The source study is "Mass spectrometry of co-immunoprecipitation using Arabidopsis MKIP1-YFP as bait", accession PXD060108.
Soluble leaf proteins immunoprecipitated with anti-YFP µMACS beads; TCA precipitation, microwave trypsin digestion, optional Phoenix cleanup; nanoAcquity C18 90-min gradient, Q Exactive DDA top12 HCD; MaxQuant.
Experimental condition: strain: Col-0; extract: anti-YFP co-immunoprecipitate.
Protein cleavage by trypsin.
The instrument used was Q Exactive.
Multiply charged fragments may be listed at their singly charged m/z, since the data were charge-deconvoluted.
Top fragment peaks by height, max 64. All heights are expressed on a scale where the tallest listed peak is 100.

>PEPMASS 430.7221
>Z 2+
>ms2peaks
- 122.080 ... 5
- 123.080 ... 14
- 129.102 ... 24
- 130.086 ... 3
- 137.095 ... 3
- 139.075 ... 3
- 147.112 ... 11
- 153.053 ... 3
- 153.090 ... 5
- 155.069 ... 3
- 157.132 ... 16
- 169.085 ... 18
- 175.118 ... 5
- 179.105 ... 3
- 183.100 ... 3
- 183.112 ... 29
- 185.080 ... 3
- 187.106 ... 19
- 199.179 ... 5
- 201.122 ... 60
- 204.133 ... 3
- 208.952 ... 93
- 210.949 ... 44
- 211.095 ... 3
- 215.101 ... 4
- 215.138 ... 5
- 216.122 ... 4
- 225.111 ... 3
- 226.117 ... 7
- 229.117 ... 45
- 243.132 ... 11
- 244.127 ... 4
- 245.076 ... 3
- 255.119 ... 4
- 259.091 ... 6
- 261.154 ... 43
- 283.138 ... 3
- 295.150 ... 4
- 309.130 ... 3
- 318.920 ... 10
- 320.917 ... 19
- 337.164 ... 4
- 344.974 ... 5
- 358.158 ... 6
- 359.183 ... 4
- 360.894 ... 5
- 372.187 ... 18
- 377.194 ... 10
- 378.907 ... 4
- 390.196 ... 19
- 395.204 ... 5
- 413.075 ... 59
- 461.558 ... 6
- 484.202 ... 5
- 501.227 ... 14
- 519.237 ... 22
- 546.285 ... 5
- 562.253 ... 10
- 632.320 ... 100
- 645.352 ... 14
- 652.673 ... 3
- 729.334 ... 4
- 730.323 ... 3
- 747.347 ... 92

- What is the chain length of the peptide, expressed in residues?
  Peptide length = 7 residues.

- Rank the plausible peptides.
  LDLEENK
Est. probability: 98%

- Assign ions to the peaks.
  147.112: y1
261.154: y2
390.196: y3
519.237: y4
632.320: y5
747.347: y6
229.117: b2
129.102: y1-H2O
130.086: y1-NH3
244.127: y2-NH3
372.187: y3-H2O
501.227: y4-H2O
729.334: y6-H2O
730.323: y6-NH3
201.122: a2
215.138: int(LE-CO)
243.132: int(LE)
259.091: int(EE)
358.158: int(DLE)